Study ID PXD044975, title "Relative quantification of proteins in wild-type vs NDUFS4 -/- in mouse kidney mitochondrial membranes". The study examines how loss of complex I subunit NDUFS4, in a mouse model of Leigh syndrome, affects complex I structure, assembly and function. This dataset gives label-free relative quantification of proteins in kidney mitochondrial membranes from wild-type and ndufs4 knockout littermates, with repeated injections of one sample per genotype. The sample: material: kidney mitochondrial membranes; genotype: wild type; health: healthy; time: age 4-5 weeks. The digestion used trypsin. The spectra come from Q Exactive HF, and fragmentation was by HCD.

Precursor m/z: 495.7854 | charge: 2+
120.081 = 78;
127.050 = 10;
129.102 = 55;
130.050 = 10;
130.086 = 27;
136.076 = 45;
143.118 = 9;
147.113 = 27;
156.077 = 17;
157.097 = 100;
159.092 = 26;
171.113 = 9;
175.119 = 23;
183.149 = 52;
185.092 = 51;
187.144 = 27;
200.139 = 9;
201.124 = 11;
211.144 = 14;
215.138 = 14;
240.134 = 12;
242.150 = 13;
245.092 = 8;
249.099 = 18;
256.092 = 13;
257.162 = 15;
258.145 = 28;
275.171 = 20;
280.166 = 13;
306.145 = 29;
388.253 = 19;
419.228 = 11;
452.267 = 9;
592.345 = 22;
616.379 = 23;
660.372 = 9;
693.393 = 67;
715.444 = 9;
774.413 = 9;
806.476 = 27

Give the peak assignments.
147.11 [y1], 275.17 [y2], 388.25 [y3], 592.35 [y5], 693.39 [y6], 806.48 [y7], 452.27 [y8^2], 185.09 [b2], 129.10 [y1-H2O], 130.09 [y1-NH3], 257.16 [y2-H2O], 258.15 [y2-NH3], 280.17 [b3-H2O], 157.10 [a2], 183.15 [internal-PI-CO], 187.14 [internal-IT-CO], 211.14 [internal-PI], 215.14 [internal-IT], 242.15 [internal-LQ], 306.15 [internal-TGF], 419.23 [internal-ITGF], 120.08 [imm(F)]

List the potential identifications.
SPITGFLQK (confidence 99%)

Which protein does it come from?
Methylmalonyl-CoA epimerase, mitochondrial (Mcee, Q9D1I5), residues 108 to 116.

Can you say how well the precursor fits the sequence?
Against the calculated m/z of 495.7846, the error is +1.7 ppm.